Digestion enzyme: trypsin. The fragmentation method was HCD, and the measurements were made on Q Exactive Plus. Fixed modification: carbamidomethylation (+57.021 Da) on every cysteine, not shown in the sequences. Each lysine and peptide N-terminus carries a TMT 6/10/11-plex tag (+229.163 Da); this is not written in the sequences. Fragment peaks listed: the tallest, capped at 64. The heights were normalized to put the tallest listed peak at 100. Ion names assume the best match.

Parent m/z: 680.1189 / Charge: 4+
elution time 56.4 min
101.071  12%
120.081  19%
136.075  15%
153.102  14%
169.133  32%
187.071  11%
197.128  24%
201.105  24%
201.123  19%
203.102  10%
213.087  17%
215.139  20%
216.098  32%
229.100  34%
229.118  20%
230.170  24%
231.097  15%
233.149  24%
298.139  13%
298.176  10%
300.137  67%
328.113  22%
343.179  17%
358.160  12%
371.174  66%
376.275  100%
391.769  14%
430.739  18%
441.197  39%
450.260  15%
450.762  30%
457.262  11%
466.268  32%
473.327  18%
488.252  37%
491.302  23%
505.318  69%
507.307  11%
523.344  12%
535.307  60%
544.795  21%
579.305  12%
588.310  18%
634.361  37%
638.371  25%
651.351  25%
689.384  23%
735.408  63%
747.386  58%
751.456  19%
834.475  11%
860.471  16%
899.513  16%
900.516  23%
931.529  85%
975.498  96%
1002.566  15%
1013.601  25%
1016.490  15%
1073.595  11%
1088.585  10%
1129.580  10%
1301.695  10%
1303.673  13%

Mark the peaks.
mz,ion
101.071,imm. Q
120.081,imm. F
169.133,internal PV-CO
197.128,internal PV
201.105,internal PM-CO
201.123,internal LS
203.102,internal TE-CO
213.087,internal PD
216.098,internal SQ
229.100,internal PM
229.118,internal DL
230.170,whole tag
231.097,internal TE
298.176,internal PVT
300.137,internal PMA
371.174,internal PMAA
376.275,y1+
441.197,internal PDLD
457.262,y6-H2O++
466.268,y6++
505.318,y2+
507.307,a3+
535.307,b3+
634.361,y3+
651.351,y10++
735.408,y4+
747.386,b5+
834.475,y5+
860.471,b6+
931.529,y6+
975.498,b7+
1002.566,y7+
1073.595,y8+
1088.585,b8+
1301.695,y10+
1303.673,b10+

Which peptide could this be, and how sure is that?
ASFPDLDLSQIPMAAPVTEEK
ID confidence: high, 99%